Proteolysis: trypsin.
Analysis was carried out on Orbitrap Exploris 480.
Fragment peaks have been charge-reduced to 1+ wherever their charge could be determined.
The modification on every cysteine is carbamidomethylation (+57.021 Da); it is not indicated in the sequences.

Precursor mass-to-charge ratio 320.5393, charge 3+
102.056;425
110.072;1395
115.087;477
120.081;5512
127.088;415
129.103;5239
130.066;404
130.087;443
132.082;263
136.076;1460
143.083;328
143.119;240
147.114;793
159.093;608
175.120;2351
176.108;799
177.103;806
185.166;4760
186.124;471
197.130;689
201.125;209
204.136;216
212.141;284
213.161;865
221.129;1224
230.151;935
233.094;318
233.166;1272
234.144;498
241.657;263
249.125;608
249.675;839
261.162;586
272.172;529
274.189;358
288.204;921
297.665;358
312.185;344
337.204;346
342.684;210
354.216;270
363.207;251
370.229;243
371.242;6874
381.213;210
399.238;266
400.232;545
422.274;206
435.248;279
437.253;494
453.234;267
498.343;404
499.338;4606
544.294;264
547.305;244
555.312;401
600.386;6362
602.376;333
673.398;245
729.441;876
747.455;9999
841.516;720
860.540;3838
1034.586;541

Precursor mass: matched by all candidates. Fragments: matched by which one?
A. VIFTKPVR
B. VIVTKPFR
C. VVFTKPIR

A - VIFTKPVR. Looking at matched b and y ions, we get 9 for A, 4 for B and 3 for C.

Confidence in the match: firm, 99%
Explained peaks: {"imm. F": 120.081, "y1": 175.120, "a2": 185.166, "y3^2+": 186.124, "internal-PV": 197.130, "internal-TK-18": 212.141, "b2": 213.161, "internal-FT-28": 221.129, "internal-TK": 230.151, "internal-IF-28": 233.166, "y4-17^2+": 241.657, "internal-FT": 249.125, "internal-IF": 261.162, "y2": 274.189, "y3-17": 354.216, "y3": 371.242, "y4": 499.338, "y5": 600.386, "y6-18": 729.441, "y6": 747.455, "y7": 860.540}